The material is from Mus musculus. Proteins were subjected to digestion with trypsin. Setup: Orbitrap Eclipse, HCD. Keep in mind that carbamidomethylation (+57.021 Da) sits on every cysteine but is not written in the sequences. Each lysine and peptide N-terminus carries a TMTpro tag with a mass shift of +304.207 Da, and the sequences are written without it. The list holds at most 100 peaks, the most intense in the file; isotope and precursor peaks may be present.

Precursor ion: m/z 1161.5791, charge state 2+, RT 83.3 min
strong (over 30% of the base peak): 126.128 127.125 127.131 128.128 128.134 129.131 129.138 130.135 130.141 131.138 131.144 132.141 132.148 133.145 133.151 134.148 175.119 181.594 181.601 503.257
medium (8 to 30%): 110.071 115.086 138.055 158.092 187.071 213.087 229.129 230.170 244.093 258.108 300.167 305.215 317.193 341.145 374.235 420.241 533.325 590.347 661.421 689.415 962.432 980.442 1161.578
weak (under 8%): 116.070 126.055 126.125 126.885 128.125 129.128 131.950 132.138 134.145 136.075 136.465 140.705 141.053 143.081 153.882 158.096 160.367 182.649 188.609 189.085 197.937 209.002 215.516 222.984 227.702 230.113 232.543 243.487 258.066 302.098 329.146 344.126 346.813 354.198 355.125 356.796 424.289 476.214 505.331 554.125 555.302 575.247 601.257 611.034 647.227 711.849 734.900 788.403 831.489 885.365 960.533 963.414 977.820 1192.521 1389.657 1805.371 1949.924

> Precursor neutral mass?
First m/z − 1.00728, then × 2: 2321.144 Da.

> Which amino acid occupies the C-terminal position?
Arginine (R)

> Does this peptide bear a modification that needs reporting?
Yes: formylation on S1.

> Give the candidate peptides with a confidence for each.
S(fo)LGVAAEGLPDQYADGEAAR
Certainty: 90%

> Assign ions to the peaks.
126.125 (reporter), 126.128 (reporter), 127.125 (reporter), 127.131 (reporter), 128.125 (reporter), 128.128 (reporter), 128.134 (reporter), 129.128 (reporter), 129.131 (reporter), 129.138 (reporter), 130.135 (reporter), 130.141 (reporter), 131.138 (reporter), 131.144 (reporter), 132.138 (reporter), 132.141 (reporter), 132.148 (reporter), 133.145 (reporter), 133.151 (reporter), 134.145 (reporter), 134.148 (reporter), 136.075 (imm. Y), 158.092 (y1-NH3), 175.119 (y1), 229.129 (y2-NH3), 244.093 (int(ADG)), 258.108 (int(AEG)), 300.167 (y3-NH3), 302.098 (int(DGE)), 305.215 (cleaved tag), 317.193 (y3), 329.146 (int(AAEG)), 341.145 (int(PDQ)), 420.241 (b1), 503.257 (y5), 505.331 (a2), 533.325 (b2), 575.247 (int(PDQYA)), 590.347 (b3), 601.257 (y6-NH3), 661.421 (a4), 689.415 (b4), 831.489 (b6), 960.533 (b7), 962.432 (y9-H2O), 963.414 (y9-NH3), 980.442 (y9), 1161.578 (precursor++), 1192.521 (y11)

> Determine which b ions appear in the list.
b1, b2, b3, b4, b6 and b7.